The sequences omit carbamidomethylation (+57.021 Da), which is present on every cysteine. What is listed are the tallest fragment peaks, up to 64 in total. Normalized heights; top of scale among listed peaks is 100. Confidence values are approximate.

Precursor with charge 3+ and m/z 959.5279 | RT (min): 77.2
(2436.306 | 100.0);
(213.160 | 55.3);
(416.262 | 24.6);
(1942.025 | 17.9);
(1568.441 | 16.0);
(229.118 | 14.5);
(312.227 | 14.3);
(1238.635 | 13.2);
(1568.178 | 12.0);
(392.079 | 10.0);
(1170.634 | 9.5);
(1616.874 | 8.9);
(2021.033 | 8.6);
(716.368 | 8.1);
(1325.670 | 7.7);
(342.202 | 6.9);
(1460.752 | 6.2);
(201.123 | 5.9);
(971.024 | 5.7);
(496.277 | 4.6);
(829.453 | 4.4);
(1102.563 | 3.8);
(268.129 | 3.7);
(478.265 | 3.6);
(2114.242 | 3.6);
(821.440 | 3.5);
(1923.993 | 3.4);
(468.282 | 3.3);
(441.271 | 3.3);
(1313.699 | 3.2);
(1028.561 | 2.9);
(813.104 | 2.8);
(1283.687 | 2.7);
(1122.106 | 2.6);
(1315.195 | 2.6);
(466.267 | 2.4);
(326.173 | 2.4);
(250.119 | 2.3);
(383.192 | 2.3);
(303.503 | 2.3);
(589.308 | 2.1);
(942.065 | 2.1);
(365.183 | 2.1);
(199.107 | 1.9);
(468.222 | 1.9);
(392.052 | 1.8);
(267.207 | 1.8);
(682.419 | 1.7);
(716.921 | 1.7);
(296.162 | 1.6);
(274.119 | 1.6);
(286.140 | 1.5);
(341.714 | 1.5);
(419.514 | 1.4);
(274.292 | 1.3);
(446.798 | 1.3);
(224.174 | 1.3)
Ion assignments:
  416.262 y3
  716.368 y6
  829.453 y7
  1102.563 y9
  971.024 y16^2
  2436.306 y21
  213.160 b2
  312.227 b3
  441.271 b4
  1923.993 y16-NH3
  199.107 int(PT)
  201.123 int(SI)
  229.118 int(VE)
  268.129 int(PTS-H2O)
  274.119 int(SW)
  286.140 int(PTS)
  296.162 int(PPT)
  326.173 int(VEP)
  342.202 int(IVE)
  383.192 int(PPTS)
  496.277 int(PPTSI)
Proposed sequence: VIVEPPTSIPLDRFPISWLQGDQLR
Estimated confidence: highly likely, 90%
Modified residues: none | Mass error: +0.8 ppm | Intensity explained: 61% | Cleavages seen: 8 of 24 | Protein: Laminin subunit alpha-1 (A0A5K4FDV5) | Position in protein: 743-767 | Measured neutral mass: 2875.562 Da

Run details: The sample comes from Schistosoma mansoni. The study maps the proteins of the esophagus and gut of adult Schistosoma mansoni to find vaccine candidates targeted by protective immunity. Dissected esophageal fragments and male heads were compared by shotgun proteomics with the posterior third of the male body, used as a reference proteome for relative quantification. Digested with trypsin.